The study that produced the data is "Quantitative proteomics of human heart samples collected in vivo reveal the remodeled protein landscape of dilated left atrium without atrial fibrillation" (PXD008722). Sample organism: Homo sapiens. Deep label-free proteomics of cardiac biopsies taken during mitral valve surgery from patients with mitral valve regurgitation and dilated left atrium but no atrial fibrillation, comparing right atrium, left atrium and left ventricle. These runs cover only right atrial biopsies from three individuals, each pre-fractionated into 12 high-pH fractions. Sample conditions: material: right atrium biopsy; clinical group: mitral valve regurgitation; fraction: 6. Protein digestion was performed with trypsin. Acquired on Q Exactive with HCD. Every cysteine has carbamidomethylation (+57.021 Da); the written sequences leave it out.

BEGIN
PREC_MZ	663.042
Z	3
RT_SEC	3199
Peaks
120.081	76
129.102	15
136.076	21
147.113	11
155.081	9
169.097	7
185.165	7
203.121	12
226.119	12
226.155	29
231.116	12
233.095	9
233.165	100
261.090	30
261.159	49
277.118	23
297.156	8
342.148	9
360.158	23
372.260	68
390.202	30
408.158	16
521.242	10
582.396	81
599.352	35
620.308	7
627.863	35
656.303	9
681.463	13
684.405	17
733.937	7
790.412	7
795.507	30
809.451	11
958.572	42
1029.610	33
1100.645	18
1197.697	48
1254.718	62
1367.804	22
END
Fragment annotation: 147.113 is y1, 372.260 is y3, 582.396 is y5, 681.463 is y6, 795.507 is y7, 958.572 is y8, 1029.610 is y9, 1100.645 is y10, 1197.697 is y11, 599.352 is y11++, 1254.718 is y12, 627.863 is y12++, 1367.804 is y13, 684.405 is y13++, 733.937 is y14++, 261.159 is b2, 390.202 is b3, 521.242 is b4, 620.308 is b5, 790.412 is b7, 129.102 is y1-H2O, 233.165 is a2, 155.081 is internal GP, 169.097 is internal PA, 203.121 is internal MV-CO, 226.119 is internal GPA, 226.155 is internal PK, 231.116 is internal MV, 233.095 is internal EM-CO, 261.090 is internal EM, 277.118 is internal FE, 297.156 is internal GPAA, 342.148 is internal EMV-H2O, 360.158 is internal EMV, 408.158 is internal FEM, 120.081 is F immonium, 136.076 is Y immonium
Likeliest peptide: LFEMVLGPAAYNVPLPKK
Match confidence: 99%
Close rivals: none found
Modified residues: none
Matched intensity: 97%
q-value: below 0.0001
Taxon: Homo sapiens